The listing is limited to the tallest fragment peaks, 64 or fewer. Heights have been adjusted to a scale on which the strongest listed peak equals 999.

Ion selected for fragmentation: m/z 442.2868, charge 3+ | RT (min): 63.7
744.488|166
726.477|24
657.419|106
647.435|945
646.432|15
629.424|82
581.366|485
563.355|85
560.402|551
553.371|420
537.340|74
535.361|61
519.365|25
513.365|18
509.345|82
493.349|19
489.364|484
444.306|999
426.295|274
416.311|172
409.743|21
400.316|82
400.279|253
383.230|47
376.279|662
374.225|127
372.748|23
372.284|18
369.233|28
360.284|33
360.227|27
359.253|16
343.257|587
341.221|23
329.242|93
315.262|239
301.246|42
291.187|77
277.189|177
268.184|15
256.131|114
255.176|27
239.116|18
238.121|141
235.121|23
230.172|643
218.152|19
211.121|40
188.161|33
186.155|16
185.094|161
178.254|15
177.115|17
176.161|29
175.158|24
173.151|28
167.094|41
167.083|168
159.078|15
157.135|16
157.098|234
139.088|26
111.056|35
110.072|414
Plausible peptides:
  [TMT6plex]-LTHPSALK[TMT6plex] 99%
Mods: a TMT 6/10/11-plex tag on the N-terminus and a TMT 6/10/11-plex tag on K8; Molecular formula: C55[13C]8H107N13[15N]2O15; Monoisotopic mass: 1323.8280 Da; Precursor error: +8.0 ppm; Share of listed intensity explained: 85%; Backbone bonds with an ion: 7 of 7; Protein's organism: Desulfitobacterium hafniense; Neutral mass: 1323.839 Da; Residues the ladder does not order: none
Interpreted peaks: 444.306 is b2 | 647.435 is y4 | 376.279 is y1 | 230.172 is intact tag | 343.257 is b1 | 560.402 is y3 | 581.366 is b3 | 489.364 is y2 | 553.371 is a3 | 110.072 is imm(H) | 426.295 is b2-18 | 315.262 is a1 | 157.098 is int PS-28 | 416.311 is a2 | 167.083 is int PS-18 | 744.488 is y5 | 185.094 is int PS | 238.121 is int PSA-18 | 374.225 is b5-18^2 | 256.131 is int PSA | 563.355 is b3-18 | 629.424 is y4-18 | 291.187 is b3^2 | 383.230 is b5^2 | 211.121 is int TH-28 | 726.477 is y5-18 | 372.748 is y5^2 | 235.121 is int HP | 409.743 is b6-18^2 | 239.116 is int TH | 359.253 is y1-17 | 159.078 is int SA

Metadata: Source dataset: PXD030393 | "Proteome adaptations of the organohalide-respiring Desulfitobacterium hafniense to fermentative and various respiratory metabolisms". Organism: Desulfitobacterium hafniense DCB-2. The sample: strain: DCB-2; material: cells; extract: OFF-Gel peptide fraction; fraction: 12. Enzymatic digestion was performed using trypsin. Recorded with HCD fragmentation (instrument: Orbitrap Fusion Lumos).